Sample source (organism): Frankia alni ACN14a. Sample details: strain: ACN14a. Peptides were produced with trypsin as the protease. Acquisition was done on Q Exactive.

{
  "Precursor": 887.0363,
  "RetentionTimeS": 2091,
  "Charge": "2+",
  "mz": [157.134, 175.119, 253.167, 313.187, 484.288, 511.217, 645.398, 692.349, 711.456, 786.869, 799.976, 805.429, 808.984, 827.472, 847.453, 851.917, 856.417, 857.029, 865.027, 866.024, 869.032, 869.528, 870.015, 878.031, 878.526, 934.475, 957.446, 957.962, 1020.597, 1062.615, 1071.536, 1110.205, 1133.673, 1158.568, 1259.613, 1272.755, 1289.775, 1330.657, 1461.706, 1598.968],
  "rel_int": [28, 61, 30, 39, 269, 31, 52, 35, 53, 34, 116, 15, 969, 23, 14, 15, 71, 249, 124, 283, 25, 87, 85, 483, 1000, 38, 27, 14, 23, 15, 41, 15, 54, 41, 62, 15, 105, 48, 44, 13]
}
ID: LRVDIHTARPGIVIGR [low]
Precursor neutral mass: 1772.058 Da
Peaks accounted for: 175.12 = y1 | 711.46 = y7 | 1289.78 = y12 | 645.40 = y12++ | 484.29 = b4 | 1062.62 = b9 | 1598.97 = b15 | 799.98 = b15++ | 1272.76 = y12-NH3 | 253.17 = b2-NH3 | 878.03 = precursor-H2O++ | 878.53 = precursor-NH3++
Apparently also in the isolation window: ALQMATSHELGQNFAR/2 at m/z 887.44, with 313.19 = b3 | 692.35 = y6 | 805.43 = y7 | 934.48 = y8 | 1071.54 = y9 | 1158.57 = y10 | 1259.61 = y11 | 1330.66 = y12